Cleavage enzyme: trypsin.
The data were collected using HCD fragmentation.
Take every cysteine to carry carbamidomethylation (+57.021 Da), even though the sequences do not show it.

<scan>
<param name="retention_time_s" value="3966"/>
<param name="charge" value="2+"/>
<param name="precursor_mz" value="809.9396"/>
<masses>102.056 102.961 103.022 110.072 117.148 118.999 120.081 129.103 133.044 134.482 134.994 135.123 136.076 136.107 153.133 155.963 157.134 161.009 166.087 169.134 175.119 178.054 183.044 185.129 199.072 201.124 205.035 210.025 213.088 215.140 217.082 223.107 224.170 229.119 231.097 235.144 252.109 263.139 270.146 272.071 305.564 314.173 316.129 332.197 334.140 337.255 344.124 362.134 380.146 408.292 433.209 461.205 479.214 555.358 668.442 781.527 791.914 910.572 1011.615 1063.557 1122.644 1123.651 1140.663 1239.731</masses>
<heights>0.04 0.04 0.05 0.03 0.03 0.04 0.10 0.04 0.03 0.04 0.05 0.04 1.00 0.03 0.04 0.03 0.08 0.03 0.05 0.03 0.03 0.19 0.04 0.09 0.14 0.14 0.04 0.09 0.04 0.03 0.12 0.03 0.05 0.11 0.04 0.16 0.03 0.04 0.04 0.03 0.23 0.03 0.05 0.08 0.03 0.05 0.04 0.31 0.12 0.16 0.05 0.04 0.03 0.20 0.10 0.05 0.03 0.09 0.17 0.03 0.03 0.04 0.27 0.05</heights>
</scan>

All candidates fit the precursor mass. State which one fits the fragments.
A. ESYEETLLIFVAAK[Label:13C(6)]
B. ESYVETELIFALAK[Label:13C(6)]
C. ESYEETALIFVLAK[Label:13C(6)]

Which one? B, ESYVETELIFALAK[Label:13C(6)].

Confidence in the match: 99%
Annotated peaks: 102.056 a(1); 120.081 immonium F; 135.123 y(1)-H2O; 136.076 immonium Y; 136.107 y(1)-NH3; 153.133 y(1); 157.134 AL-CO internal; 185.129 AL internal; 199.072 b(2)-H2O; 201.124 VE-CO internal; 213.088 ET-H2O internal; 217.082 b(2); 224.170 y(2); 229.119 VE internal; 231.097 ET internal; 235.144 YV-CO internal; 263.139 YV internal; 332.197 IFA internal; 337.255 y(3); 362.134 b(3)-H2O; 380.146 b(3); 408.292 y(4); 461.205 b(4)-H2O; 479.214 b(4); 555.358 y(5); 668.442 y(6); 781.527 y(7); 910.572 y(8); 1011.615 y(9); 1122.644 y(10)-H2O; 1123.651 y(10)-H2O M+1; 1140.663 y(10); 1239.731 y(11)